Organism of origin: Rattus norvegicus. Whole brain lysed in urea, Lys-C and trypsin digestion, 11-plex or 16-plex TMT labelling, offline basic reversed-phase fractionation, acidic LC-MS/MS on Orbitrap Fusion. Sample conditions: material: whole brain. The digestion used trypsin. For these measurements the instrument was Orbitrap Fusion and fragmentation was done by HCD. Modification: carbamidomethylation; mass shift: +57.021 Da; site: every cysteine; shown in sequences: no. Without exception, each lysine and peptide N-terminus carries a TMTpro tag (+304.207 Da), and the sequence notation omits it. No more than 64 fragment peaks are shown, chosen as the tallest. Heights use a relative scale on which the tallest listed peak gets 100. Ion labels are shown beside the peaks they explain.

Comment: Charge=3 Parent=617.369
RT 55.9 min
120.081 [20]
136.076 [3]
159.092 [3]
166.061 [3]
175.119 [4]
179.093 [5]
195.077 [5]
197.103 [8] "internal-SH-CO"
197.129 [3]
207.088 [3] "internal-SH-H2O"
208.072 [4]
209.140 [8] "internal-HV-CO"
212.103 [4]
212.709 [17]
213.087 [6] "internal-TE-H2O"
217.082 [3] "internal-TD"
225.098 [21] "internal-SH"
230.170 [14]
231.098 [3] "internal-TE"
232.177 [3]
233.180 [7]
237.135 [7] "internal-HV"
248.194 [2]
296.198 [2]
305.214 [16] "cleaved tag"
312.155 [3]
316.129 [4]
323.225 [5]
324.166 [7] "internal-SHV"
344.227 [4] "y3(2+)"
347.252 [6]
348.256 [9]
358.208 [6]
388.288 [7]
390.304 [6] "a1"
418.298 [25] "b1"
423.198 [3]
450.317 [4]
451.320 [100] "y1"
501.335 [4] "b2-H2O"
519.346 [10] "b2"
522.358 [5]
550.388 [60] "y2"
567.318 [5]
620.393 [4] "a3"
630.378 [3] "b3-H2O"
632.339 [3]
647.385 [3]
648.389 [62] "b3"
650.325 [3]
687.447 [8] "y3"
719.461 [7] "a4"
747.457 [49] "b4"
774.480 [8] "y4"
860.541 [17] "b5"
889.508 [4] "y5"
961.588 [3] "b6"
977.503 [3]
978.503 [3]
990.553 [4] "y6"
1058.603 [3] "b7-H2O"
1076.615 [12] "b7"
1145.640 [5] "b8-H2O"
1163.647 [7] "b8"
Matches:
#1 LTEVLTDSHVK, probability 99%
Matched intensity: 74%; Bond coverage: 10 of 10; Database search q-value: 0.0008; Observed mass: 1849.085 Da